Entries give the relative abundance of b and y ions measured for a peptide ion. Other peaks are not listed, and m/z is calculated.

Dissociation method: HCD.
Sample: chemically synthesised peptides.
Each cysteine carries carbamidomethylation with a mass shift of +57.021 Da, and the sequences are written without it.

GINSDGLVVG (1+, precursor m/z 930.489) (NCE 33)
<peaks>
171.113	25 "b2"
285.156	57 "b3"
372.188	45 "b4"
487.215	77 "b5"
544.236	67 "b6"
657.320	100 "b7"
756.389	58 "b8"
</peaks>

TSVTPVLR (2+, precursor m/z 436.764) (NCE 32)
<peaks>
175.119	31 "y1"
189.087	30 "b2"
242.666	17 "y4²⁺"
288.155	9 "b3"
288.203	5 "y2"
293.190	4 "y5²⁺"
387.271	7 "y3"
389.203	5 "b4"
484.324	100 "y4"
585.372	84 "y5"
684.440	67 "y6"
771.472	20 "y7"
</peaks>

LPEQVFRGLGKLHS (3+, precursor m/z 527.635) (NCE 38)
<peaks>
106.050	5 "y1"
211.144	23 "b2"
243.109	100 "y2"
340.187	3 "b3"
356.193	16 "y3"
434.262	4 "y8²⁺"
507.796	12 "y9²⁺"
541.309	8 "y5"
557.330	26 "y10²⁺"
613.356	19 "b11²⁺"
621.359	55 "y11²⁺"
654.393	2 "y6"
669.898	1 "b12²⁺"
685.881	76 "y12²⁺"
711.415	6 "y7"
734.407	45 "y13²⁺"
867.516	2 "y8"
927.505	4 "b8"
1014.584	4 "y9"
1097.610	1 "b10"
1113.653	10 "y10"
1225.705	13 "b11"
1241.711	2 "y11"
</peaks>

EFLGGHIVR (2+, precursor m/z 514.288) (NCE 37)
<peaks>
175.119	19 "y1"
262.669	13 "y4²⁺"
274.187	12 "y2"
277.118	18 "b2"
291.180	7 "y5²⁺"
319.690	22 "y6²⁺"
376.232	14 "y7²⁺"
387.271	16 "y3"
449.767	2 "y8²⁺"
524.330	9 "y4"
581.352	17 "y5"
638.373	100 "y6"
641.304	1 "b6"
751.457	51 "y7"
898.526	2 "y8"
</peaks>

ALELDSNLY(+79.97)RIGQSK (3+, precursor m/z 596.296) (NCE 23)
<peaks>
185.128	26 "b2"
314.171	11 "b3"
419.225	1 "y4"
427.255	2 "b4"
466.223	1 "y7²⁺"
522.766	2 "y8²⁺"
579.787	2 "y9²⁺"
623.303	13 "y10²⁺"
680.816	32 "y11²⁺"
737.359	50 "y12²⁺"
801.880	100 "y13²⁺"
858.422	4 "y14²⁺"
931.440	1 "y7"
</peaks>

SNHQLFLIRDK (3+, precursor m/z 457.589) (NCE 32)
<peaks>
147.113	7 "y1"
202.082	8 "b2"
234.104	2 "b4²⁺"
262.140	4 "y2"
266.166	6 "y4²⁺"
290.646	2 "b5²⁺"
322.708	12 "y5²⁺"
339.141	19 "b3"
364.180	1 "b6²⁺"
396.242	7 "y6²⁺"
418.241	23 "y3"
452.784	3 "y7²⁺"
467.200	43 "b4"
516.814	3 "y8²⁺"
531.325	98 "y4"
580.284	45 "b5"
585.343	17 "y9²⁺"
612.828	3 "b10²⁺"
642.365	1 "y10²⁺"
644.409	100 "y5"
727.352	14 "b6"
791.477	34 "y6"
840.436	2 "b7"
904.561	13 "y7"
1032.620	6 "y8"
</peaks>

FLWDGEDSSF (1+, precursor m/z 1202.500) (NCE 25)
<peaks>
261.160	14 "b2"
447.239	15 "b3"
455.177	7 "y4"
562.266	38 "b4"
619.287	10 "b5"
641.241	19 "y6"
748.330	36 "b6"
756.268	35 "y7"
863.357	43 "b7"
942.348	100 "y8"
950.389	35 "b8"
1037.421	37 "b9"
1055.432	7 "y9"
</peaks>

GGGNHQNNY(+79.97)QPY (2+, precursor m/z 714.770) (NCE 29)
<peaks>
182.081	5 "y1"
279.134	100 "y2"
390.163	2 "b8²⁺"
511.677	8 "b9²⁺"
551.232	4 "b6"
575.707	4 "b10²⁺"
665.275	2 "b7"
779.318	2 "b8"
1022.348	16 "b9"
1150.406	69 "b10"
</peaks>

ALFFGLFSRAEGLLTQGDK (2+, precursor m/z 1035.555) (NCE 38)
<peaks>
147.113	48 "y1"
185.128	72 "b2"
262.140	36 "y2"
319.161	100 "y3"
332.197	49 "b3"
447.220	32 "y4"
479.265	4 "b4"
536.287	11 "b5"
548.267	69 "y5"
648.840	2 "b12²⁺"
649.371	9 "b6"
661.352	25 "y6"
711.373	2 "y13²⁺"
774.436	2 "y7"
796.439	8 "b7"
831.457	16 "y8"
869.960	7 "y16²⁺"
943.494	10 "y17²⁺"
960.500	4 "y9"
1000.036	3 "y18²⁺"
1031.537	6 "y10"
1039.572	13 "b9"
1110.609	5 "b10"
1187.638	2 "y11"
1239.652	16 "b11"
1274.670	13 "y12"
1296.674	17 "b12"
1409.758	19 "b13"
1421.738	14 "y13"
1522.842	11 "b14"
1534.822	3 "y14"
1591.844	11 "y15"
1623.889	5 "b15"
1751.948	4 "b16"
1923.996	1 "b18"
</peaks>

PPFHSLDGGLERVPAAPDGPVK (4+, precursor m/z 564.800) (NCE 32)
<peaks>
147.113	41 "y1"
195.113	3 "b2"
240.124	24 "b4²⁺"
283.640	41 "b5²⁺"
306.671	39 "y6²⁺"
340.182	6 "b6²⁺"
342.181	4 "b3"
343.234	9 "y3"
397.695	35 "b7²⁺"
400.255	84 "y4"
426.235	6 "y9²⁺"
436.223	10 "b12³⁺"
454.717	6 "b9²⁺"
479.240	32 "b4"
501.597	4 "b14³⁺"
515.282	15 "y5"
525.276	6 "b15³⁺"
548.955	6 "b16³⁺"
553.819	5 "y11²⁺"
564.309	47 "y17³⁺"
566.272	26 "b5"
612.335	69 "y6"
618.341	24 "y12²⁺"
639.006	22 "y19³⁺"
653.831	10 "b12²⁺"
674.883	15 "y13²⁺"
679.356	5 "b6"
683.372	15 "y7"
688.029	6 "y20³⁺"
703.365	43 "b13²⁺"
720.380	35 "y21³⁺"
731.904	83 "y15²⁺"
787.410	53 "b15²⁺"
789.418	100 "y16²⁺"
794.383	11 "b7"
822.928	56 "b16²⁺"
845.960	14 "y17²⁺"
851.462	31 "y9"
889.476	27 "y18²⁺"
908.426	8 "b9"
950.531	4 "y10"
957.479	13 "b19²⁺"
1031.539	8 "y20²⁺"
</peaks>

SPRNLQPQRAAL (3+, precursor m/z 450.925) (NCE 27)
<peaks>
132.102	5 "y1"
284.664	11 "b5²⁺"
328.198	20 "y6²⁺"
348.693	13 "b6²⁺"
430.277	2 "y4"
455.236	11 "b4"
558.336	4 "y5"
568.320	23 "b5"
574.818	2 "b10²⁺"
610.336	10 "b11²⁺"
655.389	100 "y6"
696.379	13 "b6"
</peaks>

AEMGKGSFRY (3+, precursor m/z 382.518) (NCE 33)
<peaks>
182.081	28 "y1"
201.087	12 "b2"
338.182	5 "y2"
379.203	7 "y6²⁺"
407.714	11 "y7²⁺"
473.234	11 "y8²⁺"
485.251	5 "y3"
572.283	13 "y4"
629.304	100 "y5"
757.399	10 "y6"
814.421	39 "y7"
</peaks>

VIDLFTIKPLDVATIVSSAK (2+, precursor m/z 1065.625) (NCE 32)
<peaks>
147.113	7 "y1"
213.160	9 "b2"
218.150	8 "y2"
305.182	10 "y3"
328.187	62 "b3"
392.214	23 "y4"
441.271	25 "b4"
491.282	22 "y5"
588.339	10 "b5"
604.366	6 "y6"
664.893	4 "y13²⁺"
689.387	17 "b6"
705.414	7 "y7"
763.945	4 "b14²⁺"
771.959	7 "y15²⁺"
776.451	7 "y8"
802.471	7 "b7"
820.487	3 "b15²⁺"
845.493	7 "y16²⁺"
875.520	10 "y9"
902.035	5 "y17²⁺"
959.548	5 "y18²⁺"
990.547	4 "y10"
1103.631	5 "y11"
1200.683	100 "y12"
1255.730	5 "b11"
1328.778	39 "y13"
1441.862	13 "y14"
1542.910	16 "y15"
1689.979	7 "y16"
</peaks>